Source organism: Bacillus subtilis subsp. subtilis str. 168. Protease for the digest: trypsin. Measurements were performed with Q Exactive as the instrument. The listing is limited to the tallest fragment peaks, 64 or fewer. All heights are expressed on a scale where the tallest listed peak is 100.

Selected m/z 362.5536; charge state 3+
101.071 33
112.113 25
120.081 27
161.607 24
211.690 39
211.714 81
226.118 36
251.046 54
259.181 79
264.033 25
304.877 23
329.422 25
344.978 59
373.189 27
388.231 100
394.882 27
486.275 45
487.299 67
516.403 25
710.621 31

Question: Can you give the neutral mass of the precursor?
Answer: 1084.639 Da, which is the difference m/z − 1.00728 multiplied by 3.

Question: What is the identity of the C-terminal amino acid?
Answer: Arginine, written R.

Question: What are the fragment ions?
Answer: 388.231 -> y3 +NVR; 487.299 -> y4 +V; 373.189 -> b3 +FPQ; 486.275 -> b4 +L; 101.071 -> immonium Q; 120.081 -> immonium F

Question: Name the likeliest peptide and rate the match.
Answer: FPQLLVNVR - 99%

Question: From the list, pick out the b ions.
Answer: b3 and b4.

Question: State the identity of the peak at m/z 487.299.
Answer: m/z 487.299 is identified as y4, representing the last 4 residues (VNVR), charge 1+.